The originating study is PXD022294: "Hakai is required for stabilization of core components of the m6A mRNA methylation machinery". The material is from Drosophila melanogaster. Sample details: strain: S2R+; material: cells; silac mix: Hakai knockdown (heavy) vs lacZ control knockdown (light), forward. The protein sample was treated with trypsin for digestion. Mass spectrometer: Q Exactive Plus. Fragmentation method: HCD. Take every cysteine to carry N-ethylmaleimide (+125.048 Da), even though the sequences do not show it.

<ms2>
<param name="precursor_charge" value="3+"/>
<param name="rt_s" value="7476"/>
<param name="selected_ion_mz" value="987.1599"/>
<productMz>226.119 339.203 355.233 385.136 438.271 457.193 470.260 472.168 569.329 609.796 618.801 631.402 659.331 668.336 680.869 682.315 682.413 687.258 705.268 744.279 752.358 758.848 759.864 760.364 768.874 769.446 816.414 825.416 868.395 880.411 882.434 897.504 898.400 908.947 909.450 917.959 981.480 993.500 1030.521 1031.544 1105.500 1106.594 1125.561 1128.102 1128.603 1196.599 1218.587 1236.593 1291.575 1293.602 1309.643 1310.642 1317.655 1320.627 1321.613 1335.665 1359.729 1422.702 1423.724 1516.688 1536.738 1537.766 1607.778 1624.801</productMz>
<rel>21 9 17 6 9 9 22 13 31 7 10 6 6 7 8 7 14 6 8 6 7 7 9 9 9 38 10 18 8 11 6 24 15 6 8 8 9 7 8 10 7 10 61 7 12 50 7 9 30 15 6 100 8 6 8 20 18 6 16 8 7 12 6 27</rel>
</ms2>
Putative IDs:
#1 EGTDSSQGK[Label:13C(6)15N(2)]PQLVSNINACQSIVDAVR[Label:13C(6)15N(4)] [0.99]
Modifications: a heavy SILAC label on K9 and a heavy SILAC label on R27 | Precursor mass error: +3.6 ppm | Share of listed intensity explained: 80% | Cleavages seen: 15 of 26 | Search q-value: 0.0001
Assigned peaks: 355.233 is y3 | 470.260 is y4 | 569.329 is y5 | 682.413 is y6 | 769.446 is y7 | 897.504 is y8 | 1125.561 is y9 | 1196.599 is y10 | 1310.642 is y11 | 1423.724 is y12 | 1537.766 is y13 | 1624.801 is y14 | 1031.544 is y18^2+ | 1128.102 is y20^2+ | 705.268 is b7 | 898.400 is b9 | 1236.593 is b12 | 618.801 is b12^2+ | 1335.665 is b13 | 668.336 is b13^2+ | 1422.702 is b14 | 1536.738 is b15 | 768.874 is b15^2+ | 825.416 is b16^2+ | 882.434 is b17^2+ | 917.959 is b18^2+ | 1607.778 is y14-17 | 385.136 is b4-18 | 472.168 is b5-18 | 687.258 is b7-18 | 744.279 is b8-18 | 1105.500 is b11-18 | 1218.587 is b12-18 | 609.796 is b12-18^2+ | 1317.655 is b13-18 | 659.331 is b13-18^2+ | 759.864 is b15-18^2+ | 760.364 is b15-17^2+ | 816.414 is b16-18^2+ | 908.947 is b18-18^2+ | 909.450 is b18-17^2+ | 981.480 is precursor-17^3+ | 226.119 is PQ internal | 339.203 is PQL internal | 438.271 is PQLV internal | 1128.603 is y20^2+ isotope